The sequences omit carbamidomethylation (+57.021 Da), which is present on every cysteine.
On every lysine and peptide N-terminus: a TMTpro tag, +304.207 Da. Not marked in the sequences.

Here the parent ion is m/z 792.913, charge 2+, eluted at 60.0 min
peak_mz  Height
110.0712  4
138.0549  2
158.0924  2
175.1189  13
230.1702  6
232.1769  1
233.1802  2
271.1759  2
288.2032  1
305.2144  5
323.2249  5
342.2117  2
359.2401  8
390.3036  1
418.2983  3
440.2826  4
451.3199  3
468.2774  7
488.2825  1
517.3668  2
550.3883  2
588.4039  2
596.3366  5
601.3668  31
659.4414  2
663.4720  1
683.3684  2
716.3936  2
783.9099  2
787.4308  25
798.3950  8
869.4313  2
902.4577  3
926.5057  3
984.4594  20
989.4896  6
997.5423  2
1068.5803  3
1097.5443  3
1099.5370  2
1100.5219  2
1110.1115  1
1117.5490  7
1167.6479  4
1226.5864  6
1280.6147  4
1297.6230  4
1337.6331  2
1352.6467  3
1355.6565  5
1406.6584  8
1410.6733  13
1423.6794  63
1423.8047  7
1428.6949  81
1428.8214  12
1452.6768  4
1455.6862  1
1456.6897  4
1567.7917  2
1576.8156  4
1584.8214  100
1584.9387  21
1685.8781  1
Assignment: YQSDADLEALR, 0.99
PTMs: only the fixed ones; Formula: C62[13C]7H110N16[15N]2O24; Monoisotopic mass: 1583.8116 Da; Intensity explained: 49%; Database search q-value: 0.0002; From protein: Protein phosphatase 1, regulatory subunit 13B (Ppp1r13b, A0ABK0LM46); Residues: 781-791; Organism: Rattus norvegicus; Precursor neutral mass: 1583.811 Da; Order taken from the database: none
Fragment matches: y1 = 175.1189; y2 = 288.2032; y3 = 359.2401; y4 = 488.2825; y5 = 601.3668; y6 = 716.3936; y7 = 787.4308; y8 = 902.4577; y9 = 989.4896; y10 = 1117.5490; b1 = 468.2774; b2 = 596.3366; b3 = 683.3684; b4 = 798.3950; b5 = 869.4313; b6 = 984.4594; b7 = 1097.5443; b8 = 1226.5864; b9 = 1297.6230; y1-NH3 = 158.0924; y2-NH3 = 271.1759; y3-NH3 = 342.2117; y10-H2O = 1099.5370; y10-NH3 = 1100.5219; a1 = 440.2826; p-H2O++ = 783.9099; p = 1584.8214; tag ion = 305.2144

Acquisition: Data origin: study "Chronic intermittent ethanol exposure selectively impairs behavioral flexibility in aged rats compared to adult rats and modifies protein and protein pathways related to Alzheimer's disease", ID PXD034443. This sample is of Rattus norvegicus origin. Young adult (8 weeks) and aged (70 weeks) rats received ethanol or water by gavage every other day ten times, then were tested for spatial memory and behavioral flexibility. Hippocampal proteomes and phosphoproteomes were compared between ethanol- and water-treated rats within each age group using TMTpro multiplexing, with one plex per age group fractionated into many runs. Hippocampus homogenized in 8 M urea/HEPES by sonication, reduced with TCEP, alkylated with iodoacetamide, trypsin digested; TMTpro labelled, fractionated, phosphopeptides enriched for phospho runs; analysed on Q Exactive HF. Conditions of this sample: material: hippocampus; time: young adult (8 weeks old at start); tmt mix: ethanol gavage and water gavage rats; fraction: 12. Proteins were proteolysed with trypsin. The instrument used was Q Exactive HF.